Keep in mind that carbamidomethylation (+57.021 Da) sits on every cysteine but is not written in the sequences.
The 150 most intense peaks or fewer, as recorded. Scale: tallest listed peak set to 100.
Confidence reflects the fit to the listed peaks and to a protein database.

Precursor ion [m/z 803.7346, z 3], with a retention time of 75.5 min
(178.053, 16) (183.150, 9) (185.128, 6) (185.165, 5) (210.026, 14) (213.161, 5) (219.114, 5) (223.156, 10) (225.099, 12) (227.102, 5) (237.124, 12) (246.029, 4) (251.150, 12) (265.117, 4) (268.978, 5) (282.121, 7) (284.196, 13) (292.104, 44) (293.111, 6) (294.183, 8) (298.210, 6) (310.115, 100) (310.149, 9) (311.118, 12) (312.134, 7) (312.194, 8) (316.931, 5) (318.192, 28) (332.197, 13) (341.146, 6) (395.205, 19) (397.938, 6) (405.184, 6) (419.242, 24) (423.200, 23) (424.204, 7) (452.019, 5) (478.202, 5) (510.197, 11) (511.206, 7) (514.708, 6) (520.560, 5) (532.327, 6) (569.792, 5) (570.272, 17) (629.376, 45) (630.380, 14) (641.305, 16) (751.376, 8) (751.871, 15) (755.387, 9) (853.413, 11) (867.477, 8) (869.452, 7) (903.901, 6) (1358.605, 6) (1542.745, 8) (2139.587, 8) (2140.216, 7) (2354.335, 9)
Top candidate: GDHLFALLSSETHQEDPITYK[Label:13C(6)15N(2)] (confidence 0.99)
Mods: a heavy SILAC label on K21
Elemental formula: C101[13C]6H161N25[15N]2O36
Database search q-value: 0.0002
Protein: Helicase MOV-10 (MOV10, Q9HCE1)
Measured neutral mass: 2408.182 Da
Peak identities: 185.128 -> AL internal; 219.114 -> FA internal; 223.156 -> HL-CO internal; 251.150 -> HL internal; 282.121 -> a(3); 292.104 -> b(3)-H2O; 294.183 -> PIT-H2O internal; 310.115 -> b(3); 311.118 -> b(3) iso1; 312.194 -> PIT internal; 318.192 -> y(2); 332.197 -> LFA internal; 395.205 -> a(4); 405.184 -> b(4)-H2O; 419.242 -> y(3); 423.200 -> b(4); 424.204 -> b(4) iso1; 510.197 -> HQED internal; 532.327 -> y(4); 569.792 -> y(9)++; 570.272 -> b(5); 629.376 -> y(5); 630.380 -> y(5) iso1; 641.305 -> b(6); 867.477 -> b(8); 1542.745 -> y(13)

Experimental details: The sample under study is from Homo sapiens. The study identifies proteins bound to the translation initiation factor eIF4A1 in HEK293 cells. Lysates from unlabelled naive cells and heavy-labelled cells expressing SBP-tagged eIF4A1 were subjected to streptavidin pulldown and pooled for a single SILAC LC-MS/MS analysis. Experimental condition: strain: HEK293; material: cells; extract: streptavidin pulldown; silac mix: light naive cells vs heavy SBP-tagged eIF4A1-expressing cells. The sample was digested using trypsin. Analysis was carried out on Q Exactive.